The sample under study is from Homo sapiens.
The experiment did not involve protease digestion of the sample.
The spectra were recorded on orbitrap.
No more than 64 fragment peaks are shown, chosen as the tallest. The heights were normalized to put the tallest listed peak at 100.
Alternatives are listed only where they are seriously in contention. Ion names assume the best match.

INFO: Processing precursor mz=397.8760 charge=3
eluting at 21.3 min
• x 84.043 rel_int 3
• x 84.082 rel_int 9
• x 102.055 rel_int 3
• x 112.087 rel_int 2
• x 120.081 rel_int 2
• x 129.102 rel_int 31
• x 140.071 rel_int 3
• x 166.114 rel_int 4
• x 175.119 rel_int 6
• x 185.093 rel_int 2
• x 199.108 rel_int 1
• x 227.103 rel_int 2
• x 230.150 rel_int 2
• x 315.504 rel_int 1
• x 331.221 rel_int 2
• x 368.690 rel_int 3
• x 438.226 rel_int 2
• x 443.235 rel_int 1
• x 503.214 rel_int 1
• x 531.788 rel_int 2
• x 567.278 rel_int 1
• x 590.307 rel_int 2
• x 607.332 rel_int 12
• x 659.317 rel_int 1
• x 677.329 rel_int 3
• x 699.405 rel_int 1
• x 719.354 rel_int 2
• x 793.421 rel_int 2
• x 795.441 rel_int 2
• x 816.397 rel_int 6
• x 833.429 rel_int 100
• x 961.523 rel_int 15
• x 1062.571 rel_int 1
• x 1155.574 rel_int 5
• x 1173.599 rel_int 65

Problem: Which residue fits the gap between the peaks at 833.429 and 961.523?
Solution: The step is 128.094; lysine (K) has residue mass 128.095 and matches it.

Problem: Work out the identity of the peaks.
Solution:
* 175.119 = y1
* 331.221 = y2
* 166.114 = y2++
* 607.332 = y4
* 368.690 = y5++
* 833.429 = y6
* 961.523 = y7
* 1062.571 = y8
* 531.788 = y8++
* 443.235 = y3-NH3
* 590.307 = y4-NH3
* 719.354 = y5-NH3
* 816.397 = y6-NH3
* 567.278 = b5-H2O
* 102.055 = a1
* 199.108 = internal PE-CO
* 227.103 = internal PE
* 230.150 = internal TK
* 503.214 = internal PEFE
* 659.317 = internal PEFER
* 84.043 = immonium E-H2O
* 84.082 = immonium K-NH3
* 112.087 = immonium R-NH3
* 120.081 = immonium F

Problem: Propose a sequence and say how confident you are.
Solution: ETKPEFERR, probability 99%